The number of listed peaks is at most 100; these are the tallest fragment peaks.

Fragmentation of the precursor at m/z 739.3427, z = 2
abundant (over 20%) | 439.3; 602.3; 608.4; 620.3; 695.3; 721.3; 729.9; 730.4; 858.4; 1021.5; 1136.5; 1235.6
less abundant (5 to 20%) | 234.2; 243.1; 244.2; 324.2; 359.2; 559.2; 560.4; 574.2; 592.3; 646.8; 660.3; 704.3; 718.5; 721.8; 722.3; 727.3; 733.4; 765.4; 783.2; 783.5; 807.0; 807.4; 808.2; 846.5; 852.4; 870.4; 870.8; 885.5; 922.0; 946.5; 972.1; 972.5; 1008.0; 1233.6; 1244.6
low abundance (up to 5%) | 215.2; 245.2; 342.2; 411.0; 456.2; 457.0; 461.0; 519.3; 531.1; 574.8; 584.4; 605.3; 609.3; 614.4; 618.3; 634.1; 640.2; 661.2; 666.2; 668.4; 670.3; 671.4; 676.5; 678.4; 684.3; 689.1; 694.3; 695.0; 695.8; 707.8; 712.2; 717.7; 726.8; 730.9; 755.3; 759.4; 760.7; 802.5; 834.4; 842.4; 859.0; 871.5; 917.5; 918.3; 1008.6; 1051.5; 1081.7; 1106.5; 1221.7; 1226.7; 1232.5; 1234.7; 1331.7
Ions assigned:
234.2,y2 +SK
608.4,y5 +PNY
695.3,y6 +S
858.4,y7 +Y
1021.5,y8 +Y
1136.5,y9 +D
1235.6,y10 +V
243.1,b2 +EI
342.2,b3 +V
620.3,b5 +DY
783.5,b6 +Y
870.4,b7 +S
1244.6,b10 +PNY
324.2,b3-H2O
439.3,b4-H2O
602.3,b5-H2O
765.4,b6-H2O
852.4,b7-H2O
215.2,a2
592.3,a5
842.4,a7
730.4,precursor-H2O^2+
609.3,y5 iso1
Candidate: EIVDYYSPNYSK, 99%
Elemental formula: C68H96N14O23; Theoretical neutral mass: 1476.6773 Da; Precursor error: -4.3 ppm; Matched intensity: 54%; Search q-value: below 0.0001; Organism: Prymnesium parvum

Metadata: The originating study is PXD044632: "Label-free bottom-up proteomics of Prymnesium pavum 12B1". Sample species: Prymnesium parvum. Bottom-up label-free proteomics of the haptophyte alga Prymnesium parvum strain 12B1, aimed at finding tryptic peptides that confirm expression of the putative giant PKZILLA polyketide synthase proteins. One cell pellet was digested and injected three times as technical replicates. Recorded for this sample: strain: 12B1; material: lyophilized cell pellet; extract: tryptic peptides (urea/SDS lysate). Digestion of the proteins employed trypsin. The spectra come from Orbitrap Fusion, and fragmentation was by CID. Fragment tolerance: 0.5 m/z.